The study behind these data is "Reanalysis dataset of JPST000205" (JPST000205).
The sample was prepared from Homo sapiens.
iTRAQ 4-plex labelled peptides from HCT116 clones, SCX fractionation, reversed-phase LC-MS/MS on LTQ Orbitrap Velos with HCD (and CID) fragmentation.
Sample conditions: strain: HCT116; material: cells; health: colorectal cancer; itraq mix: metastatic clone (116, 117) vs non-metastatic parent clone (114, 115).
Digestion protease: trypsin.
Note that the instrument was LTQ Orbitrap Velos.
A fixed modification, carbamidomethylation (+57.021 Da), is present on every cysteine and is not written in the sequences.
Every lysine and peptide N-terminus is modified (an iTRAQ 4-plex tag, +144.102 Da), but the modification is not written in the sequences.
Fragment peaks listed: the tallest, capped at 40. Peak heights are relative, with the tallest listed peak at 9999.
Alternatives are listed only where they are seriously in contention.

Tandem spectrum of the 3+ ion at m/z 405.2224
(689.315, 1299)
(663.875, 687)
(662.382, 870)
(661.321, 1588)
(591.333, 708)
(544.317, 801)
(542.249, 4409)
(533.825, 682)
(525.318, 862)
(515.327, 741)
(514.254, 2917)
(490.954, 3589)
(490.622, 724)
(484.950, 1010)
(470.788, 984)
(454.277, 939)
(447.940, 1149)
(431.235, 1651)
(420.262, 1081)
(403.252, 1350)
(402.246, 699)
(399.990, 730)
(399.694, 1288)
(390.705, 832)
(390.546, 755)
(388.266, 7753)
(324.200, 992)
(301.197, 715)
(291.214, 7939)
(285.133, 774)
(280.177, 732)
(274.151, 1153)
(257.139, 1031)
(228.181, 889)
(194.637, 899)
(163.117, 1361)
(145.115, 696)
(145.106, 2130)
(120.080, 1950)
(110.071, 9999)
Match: EMHFHPK (0.90)
PTMs: only the fixed ones; Monoisotopic mass: 1212.6317 Da; Precursor mass error: +11.2 ppm; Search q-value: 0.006; Protein match: Pyruvate carboxylase, mitochondrial (PC, P11498); Location: 1097-1103; Taxon: Homo sapiens
Assigned peaks: 110.071 is immonium H | 120.080 is immonium F | 194.637 is y2++ | 257.139 is internal HF-CO | 274.151 is b1 | 285.133 is internal HF | 291.214 is y1 | 388.266 is y2 | 514.254 is a3 | 542.249 is b3 | 661.321 is a4 | 689.315 is b4